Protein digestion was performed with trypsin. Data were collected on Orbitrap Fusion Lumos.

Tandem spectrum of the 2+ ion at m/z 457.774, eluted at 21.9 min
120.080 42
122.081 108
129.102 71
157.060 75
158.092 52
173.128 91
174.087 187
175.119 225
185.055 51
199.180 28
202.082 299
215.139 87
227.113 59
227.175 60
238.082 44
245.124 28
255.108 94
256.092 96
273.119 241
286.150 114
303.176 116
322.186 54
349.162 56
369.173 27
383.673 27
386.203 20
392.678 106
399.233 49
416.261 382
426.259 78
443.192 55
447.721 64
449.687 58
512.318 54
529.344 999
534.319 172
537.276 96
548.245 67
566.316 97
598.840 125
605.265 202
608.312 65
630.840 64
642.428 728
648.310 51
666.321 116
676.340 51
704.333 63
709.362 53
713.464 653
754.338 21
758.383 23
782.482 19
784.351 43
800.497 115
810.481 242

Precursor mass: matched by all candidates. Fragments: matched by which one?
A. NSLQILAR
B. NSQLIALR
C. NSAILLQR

C, that is, NSAILLQR. In terms of matched b and y ions, the counts are 4 for A, 4 for B and 10 for C.

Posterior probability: 99%
Identified fragments: y1+ +R at 175.12, y2+ +Q at 303.18, y3+ +L at 416.26, y4+ +L at 529.34, y5+ +I at 642.43, y6+ +A at 713.46, y7+ +S at 800.50, b2+ +NS at 202.08, b3+ +A at 273.12, b4+ +I at 386.20, y1-NH3+ at 158.09, y2-NH3+ at 286.15, y3-NH3+ at 399.23, y4-NH3+ at 512.32, y7-H2O+ at 782.48, b2-NH3+ at 185.06, b3-H2O+ at 255.11, b3-NH3+ at 256.09, b4-NH3+ at 369.17, a2+ at 174.09, a3+ at 245.12, int(IL-CO) at 199.18, int(IL) at 227.18